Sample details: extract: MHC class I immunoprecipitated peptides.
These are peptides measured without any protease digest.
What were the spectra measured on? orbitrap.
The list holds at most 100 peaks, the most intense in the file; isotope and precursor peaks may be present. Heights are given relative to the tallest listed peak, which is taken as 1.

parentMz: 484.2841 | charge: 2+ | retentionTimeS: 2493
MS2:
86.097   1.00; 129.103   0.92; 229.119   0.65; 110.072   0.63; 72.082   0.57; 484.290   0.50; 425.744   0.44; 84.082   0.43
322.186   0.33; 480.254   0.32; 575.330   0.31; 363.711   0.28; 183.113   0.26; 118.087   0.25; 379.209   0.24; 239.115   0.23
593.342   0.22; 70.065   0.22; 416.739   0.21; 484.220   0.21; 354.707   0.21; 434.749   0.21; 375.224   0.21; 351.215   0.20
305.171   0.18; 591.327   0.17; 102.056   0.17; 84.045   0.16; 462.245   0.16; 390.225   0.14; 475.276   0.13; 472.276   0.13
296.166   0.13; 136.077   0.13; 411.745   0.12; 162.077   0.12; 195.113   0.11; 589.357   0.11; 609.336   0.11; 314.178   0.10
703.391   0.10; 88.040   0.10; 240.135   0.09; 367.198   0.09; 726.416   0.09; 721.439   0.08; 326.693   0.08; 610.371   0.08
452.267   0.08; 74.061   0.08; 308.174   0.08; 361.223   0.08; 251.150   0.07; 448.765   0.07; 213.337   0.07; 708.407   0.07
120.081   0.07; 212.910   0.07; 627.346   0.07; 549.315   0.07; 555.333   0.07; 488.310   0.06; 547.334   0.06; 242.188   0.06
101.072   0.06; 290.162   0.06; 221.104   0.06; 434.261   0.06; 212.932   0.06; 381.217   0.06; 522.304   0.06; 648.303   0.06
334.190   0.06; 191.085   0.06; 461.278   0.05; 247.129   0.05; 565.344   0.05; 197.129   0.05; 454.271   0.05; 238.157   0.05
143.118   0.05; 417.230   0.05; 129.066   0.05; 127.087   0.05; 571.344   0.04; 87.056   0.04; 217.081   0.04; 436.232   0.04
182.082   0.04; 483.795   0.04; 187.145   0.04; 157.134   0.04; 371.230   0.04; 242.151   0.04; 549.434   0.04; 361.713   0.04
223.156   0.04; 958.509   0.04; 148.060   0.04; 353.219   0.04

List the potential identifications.
AGIHTLKEV (0.99)

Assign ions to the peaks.
- imm. V, 72.08
- imm. T, 74.06
- imm. E-H2O, 84.05
- imm. K-NH3, 84.08
- imm. L/I, 86.10
- a2, 101.07
- imm. E, 102.06
- imm. H, 110.07
- y1, 118.09
- b2, 129.07
- internal HT-H2O, 221.10
- internal IH-CO, 223.16
- y2-H2O, 229.12
- internal HT, 239.12
- b3, 242.15
- internal LK, 242.19
- y2, 247.13
- internal IH, 251.15
- internal GIH, 308.17
- a4, 351.22
- internal LKE-H2O, 353.22
- y6-H2O 2+, 354.71
- b7 2+, 361.22
- y6 2+, 363.71
- internal LKE, 371.23
- y3, 375.22
- b4, 379.21
- y7-NH3 2+, 411.75
- b8-H2O 2+, 416.74
- b8-NH3 2+, 417.23
- b8 2+, 425.74
- y8 2+, 448.77
- b5-H2O, 462.25
- internal TLKE, 472.28
- prec-H2O 2+, 475.28
- b5, 480.25
- y4, 488.31
- a6, 565.34
- y5-H2O, 571.34
- b6-H2O, 575.33
- y5, 589.36
- b6, 593.34
- y6-H2O, 708.41
- b7, 721.44
- y6, 726.42

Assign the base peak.
m/z 86.097 = imm. L/I; the immonium ion of leucine or isoleucine.